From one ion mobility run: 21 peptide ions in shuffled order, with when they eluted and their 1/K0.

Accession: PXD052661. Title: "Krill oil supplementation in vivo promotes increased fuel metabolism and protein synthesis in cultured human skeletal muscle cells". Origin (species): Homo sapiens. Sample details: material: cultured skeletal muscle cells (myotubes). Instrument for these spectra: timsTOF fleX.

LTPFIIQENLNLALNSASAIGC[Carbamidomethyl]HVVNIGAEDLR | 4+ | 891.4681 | 61.4 min | 0.941
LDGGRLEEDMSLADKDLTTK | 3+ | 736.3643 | 29.3 min | 0.889
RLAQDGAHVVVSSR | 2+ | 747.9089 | 9.6 min | 0.966
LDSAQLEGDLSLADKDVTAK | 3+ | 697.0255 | 33.0 min | 0.856
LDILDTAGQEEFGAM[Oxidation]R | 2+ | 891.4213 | 34.9 min | 0.993
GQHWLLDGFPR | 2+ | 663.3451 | 32.9 min | 0.892
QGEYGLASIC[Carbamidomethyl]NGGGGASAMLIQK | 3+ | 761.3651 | 35.1 min | 0.936
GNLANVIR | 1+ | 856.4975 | 17.2 min | 1.217
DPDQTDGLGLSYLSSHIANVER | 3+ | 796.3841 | 41.0 min | 0.868
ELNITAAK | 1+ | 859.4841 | 14.4 min | 1.233
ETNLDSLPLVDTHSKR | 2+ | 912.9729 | 23.4 min | 1.057
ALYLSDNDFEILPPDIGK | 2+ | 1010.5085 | 50.7 min | 1.072
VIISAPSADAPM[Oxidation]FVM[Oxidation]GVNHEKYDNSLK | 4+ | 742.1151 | 29.8 min | 0.862
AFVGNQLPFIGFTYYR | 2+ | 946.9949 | 53.0 min | 1.025
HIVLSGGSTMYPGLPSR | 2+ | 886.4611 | 27.1 min | 1.003
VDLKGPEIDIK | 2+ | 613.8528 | 24.3 min | 0.868
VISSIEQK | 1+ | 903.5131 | 10.3 min | 1.270
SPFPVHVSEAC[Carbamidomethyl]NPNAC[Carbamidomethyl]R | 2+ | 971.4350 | 19.9 min | 1.038
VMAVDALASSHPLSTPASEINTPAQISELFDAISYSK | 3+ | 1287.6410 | 57.3 min | 1.066
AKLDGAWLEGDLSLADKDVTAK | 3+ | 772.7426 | 35.5 min | 0.938
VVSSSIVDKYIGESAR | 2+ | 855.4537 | 26.2 min | 1.036